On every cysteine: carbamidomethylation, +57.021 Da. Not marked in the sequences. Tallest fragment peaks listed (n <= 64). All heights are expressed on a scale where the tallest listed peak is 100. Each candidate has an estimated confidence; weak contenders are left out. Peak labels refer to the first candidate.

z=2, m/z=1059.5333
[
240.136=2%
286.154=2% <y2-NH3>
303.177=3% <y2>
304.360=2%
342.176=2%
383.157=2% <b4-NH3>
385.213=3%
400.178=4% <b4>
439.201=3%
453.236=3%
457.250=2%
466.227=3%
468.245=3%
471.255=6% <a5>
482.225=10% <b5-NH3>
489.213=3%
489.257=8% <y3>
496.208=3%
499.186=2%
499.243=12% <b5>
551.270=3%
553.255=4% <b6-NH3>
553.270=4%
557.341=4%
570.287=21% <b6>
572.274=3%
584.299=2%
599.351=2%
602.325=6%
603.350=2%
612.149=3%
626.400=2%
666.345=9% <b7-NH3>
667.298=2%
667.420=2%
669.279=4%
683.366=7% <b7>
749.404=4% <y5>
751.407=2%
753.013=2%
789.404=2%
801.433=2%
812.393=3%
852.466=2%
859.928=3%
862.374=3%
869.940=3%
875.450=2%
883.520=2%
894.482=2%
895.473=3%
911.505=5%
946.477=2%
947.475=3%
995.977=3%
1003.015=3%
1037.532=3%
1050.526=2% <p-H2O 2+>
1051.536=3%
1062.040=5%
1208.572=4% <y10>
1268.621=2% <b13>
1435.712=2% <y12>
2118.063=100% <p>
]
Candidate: NIGDVAINIGDDATFLWQR - firm, 99%
Modified residues: none
Formula: C94H144N26O30
Error: -1.0 ppm
Backbone bonds with an ion: 9 of 18
Protein: Metal resistance protein YCF1 (YCF1, P39109)
Position in protein: 620-638
Order not shown by the fragments: N1-D4, N8-I9, G10-A13, F15-L16, Q18-R19

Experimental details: Sampled organism(s): Saccharomyces cerevisiae. The proteins underwent trypsin digestion. Spectra were acquired on timsTOF Pro.